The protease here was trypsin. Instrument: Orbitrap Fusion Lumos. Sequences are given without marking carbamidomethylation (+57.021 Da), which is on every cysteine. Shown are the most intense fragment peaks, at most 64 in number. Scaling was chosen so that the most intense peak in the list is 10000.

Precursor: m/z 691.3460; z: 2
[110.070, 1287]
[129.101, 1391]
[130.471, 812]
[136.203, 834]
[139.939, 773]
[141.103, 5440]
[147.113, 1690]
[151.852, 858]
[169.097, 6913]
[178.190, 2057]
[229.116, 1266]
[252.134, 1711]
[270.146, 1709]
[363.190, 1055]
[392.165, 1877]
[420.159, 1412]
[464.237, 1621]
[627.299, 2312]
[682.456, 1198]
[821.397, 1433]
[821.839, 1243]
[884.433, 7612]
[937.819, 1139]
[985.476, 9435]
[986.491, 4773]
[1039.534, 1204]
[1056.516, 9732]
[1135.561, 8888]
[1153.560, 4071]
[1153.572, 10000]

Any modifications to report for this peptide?
Modifications to report: none.

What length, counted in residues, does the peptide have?
Residues: 13.

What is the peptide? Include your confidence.
LDPATGSLYTSEK [0.99]

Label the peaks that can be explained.
  129.101 y1-H2O
  141.103 int PA-CO
  147.113 y1
  169.097 int PA
  229.116 b2
  252.134 int PAT-H2O
  270.146 int PAT
  363.190 y3
  464.237 y4
  627.299 y5
  884.433 y8
  985.476 y9
  1056.516 y10
  1135.561 y11-H2O
  1153.572 y11

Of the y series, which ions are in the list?
y1, y3, y4, y5, y8, y9, y10 and y11.

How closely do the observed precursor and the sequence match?
Taking 691.3459 as the calculated m/z, the error equals +0.1 ppm.

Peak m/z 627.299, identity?
m/z 627.299 is assigned as y5, that is, the last 5 residues (YTSEK), charge 1+.